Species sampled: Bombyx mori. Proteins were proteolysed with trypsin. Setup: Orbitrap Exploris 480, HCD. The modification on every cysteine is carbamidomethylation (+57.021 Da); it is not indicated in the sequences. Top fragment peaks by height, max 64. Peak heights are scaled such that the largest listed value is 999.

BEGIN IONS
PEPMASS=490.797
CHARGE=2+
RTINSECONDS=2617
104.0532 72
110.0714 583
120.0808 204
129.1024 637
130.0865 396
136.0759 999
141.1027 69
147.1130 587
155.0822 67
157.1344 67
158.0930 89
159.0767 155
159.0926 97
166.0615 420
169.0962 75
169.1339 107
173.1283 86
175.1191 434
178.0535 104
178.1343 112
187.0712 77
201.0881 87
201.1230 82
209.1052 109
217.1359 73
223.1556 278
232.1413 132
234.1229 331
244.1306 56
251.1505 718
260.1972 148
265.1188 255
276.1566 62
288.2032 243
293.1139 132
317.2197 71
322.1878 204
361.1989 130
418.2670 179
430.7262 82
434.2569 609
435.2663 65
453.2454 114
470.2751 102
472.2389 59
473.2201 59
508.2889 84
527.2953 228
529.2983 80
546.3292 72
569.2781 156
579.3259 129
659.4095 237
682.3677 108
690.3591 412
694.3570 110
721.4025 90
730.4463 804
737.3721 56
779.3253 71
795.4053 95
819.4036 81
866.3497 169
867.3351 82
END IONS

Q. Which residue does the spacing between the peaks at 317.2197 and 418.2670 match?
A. The spacing of 101.0473 matches threonine (T), whose residue mass is 101.0477.

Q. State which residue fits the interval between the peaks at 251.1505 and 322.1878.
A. Observed difference: 71.0373. Matching residue: alanine (A). Residue mass: 71.0371.

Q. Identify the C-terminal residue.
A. Lysine, symbol K.

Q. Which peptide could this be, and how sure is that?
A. LHALQTGLK
Certainty: very high

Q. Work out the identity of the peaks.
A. 147.1130 is y1 +K | 260.1972 is y2 +L | 317.2197 is y3 +G | 418.2670 is y4 +T | 546.3292 is y5 +Q | 659.4095 is y6 +L | 730.4463 is y7 +A | 434.2569 is y8²⁺ +H | 251.1505 is b2 +LH | 322.1878 is b3 +A | 721.4025 is b7 | 129.1024 is y1-H2O | 130.0865 is y1-NH3 | 201.1230 is y4-NH3²⁺ | 529.2983 is y5-NH3 | 223.1556 is a2 | 159.0767 is TG internal | 209.1052 is HA internal | 110.0714 is imm. H

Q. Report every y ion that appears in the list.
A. y1, y2, y3, y4, y5, y6, y7 and y8.

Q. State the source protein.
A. 1110059p08rik-like protein (732946, Q1HQ07), residues 37 to 45.

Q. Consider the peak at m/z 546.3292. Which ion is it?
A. Identity of m/z 546.3292: y5 - the last 5 residues (QTGLK), charge 1+.